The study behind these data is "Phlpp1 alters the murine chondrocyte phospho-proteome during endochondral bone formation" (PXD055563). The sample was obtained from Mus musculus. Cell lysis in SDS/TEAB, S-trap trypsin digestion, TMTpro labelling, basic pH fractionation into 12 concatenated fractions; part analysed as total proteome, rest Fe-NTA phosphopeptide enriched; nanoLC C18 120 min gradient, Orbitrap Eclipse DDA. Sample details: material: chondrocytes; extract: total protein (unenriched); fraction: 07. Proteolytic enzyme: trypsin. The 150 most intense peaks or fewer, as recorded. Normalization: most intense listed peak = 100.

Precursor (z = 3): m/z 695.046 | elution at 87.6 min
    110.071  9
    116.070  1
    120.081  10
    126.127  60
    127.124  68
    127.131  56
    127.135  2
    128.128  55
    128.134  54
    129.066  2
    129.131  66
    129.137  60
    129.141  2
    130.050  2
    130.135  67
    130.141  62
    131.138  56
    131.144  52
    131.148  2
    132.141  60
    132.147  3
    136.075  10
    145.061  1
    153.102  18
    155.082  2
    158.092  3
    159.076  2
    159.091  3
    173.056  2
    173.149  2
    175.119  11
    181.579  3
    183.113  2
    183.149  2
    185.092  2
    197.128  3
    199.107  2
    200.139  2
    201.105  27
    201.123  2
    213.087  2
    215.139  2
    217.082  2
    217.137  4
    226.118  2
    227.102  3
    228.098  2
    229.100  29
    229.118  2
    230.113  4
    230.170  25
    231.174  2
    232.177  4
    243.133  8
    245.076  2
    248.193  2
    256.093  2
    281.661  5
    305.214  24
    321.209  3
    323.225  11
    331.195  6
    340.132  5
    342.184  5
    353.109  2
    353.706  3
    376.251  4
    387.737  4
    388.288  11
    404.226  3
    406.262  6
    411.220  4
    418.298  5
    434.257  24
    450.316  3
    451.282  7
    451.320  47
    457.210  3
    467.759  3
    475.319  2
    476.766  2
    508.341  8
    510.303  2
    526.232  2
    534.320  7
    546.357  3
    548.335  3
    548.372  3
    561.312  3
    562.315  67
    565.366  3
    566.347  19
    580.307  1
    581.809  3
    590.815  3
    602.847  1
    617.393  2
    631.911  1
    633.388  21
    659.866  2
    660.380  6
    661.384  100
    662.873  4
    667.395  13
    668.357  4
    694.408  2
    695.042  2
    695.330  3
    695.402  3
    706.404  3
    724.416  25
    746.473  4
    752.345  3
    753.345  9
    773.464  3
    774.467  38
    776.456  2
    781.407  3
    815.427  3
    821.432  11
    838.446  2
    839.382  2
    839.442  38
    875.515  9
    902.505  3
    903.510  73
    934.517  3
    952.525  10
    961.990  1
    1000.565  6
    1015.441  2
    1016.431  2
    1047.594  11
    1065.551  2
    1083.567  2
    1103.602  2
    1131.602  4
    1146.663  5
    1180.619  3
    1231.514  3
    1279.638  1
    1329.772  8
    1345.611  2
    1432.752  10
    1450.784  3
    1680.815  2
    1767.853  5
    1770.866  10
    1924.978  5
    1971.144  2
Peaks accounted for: 661.384 b3; 903.510 b5; 127.124 reporter; 562.315 b2; 130.135 reporter; 129.131 reporter; 130.141 reporter; 129.137 reporter; 132.141 reporter; 126.127 reporter; 127.131 reporter; 131.138 reporter; 128.128 reporter; 128.134 reporter; 131.144 reporter; 451.320 y1; 839.442 y5; 774.467 b4; 229.100 int PM; 201.105 int PM-CO; 724.416 y4; 434.257 b1; 305.214 cleaved tag; 633.388 a3; 566.347 y2; 667.395 y3; 821.432 y5-H2O; 952.525 y6; 875.515 a5; 243.133 int LE; 534.320 a2; 1000.565 b6; 406.262 a1; 342.184 int PML; 746.473 a4; 1131.602 b7; 411.220 y5-H2O++; 706.404 y4-H2O; 548.335 y2-H2O; 467.759 y6-H2O++; 132.147 reporter; 934.517 y6-H2O; 353.706 y4-H2O++; 227.102 int EP; 457.210 int PMLN[+0.9840]; 1180.619 y8; 590.815 y8++; 581.809 y8-H2O++; 229.118 int LN[+0.9840]; 1065.551 y7-H2O; 129.141 reporter; 127.135 reporter; 1103.602 a7; 173.056 int N[+0.9840]G; 159.076 int GT; 131.148 reporter; 215.139 int LE-CO; 476.766 y6++; 1083.567 y7; 199.107 int EP-CO; 217.082 int TD; 201.123 int LN[+0.9840]-CO; 695.042 parent+++; 145.061 int N[+0.9840]G-CO
Putative IDs:
  [+304.2071]-EQVLEPMLN[+0.9840]GTDK[+304.2071] [0.99]
Chemical formula: C78[13C]14H153N17[15N]4O30S | Calculated mass: 2082.1164 Da | Backbone bonds with an ion: 12 of 12 | Organism: Mus musculus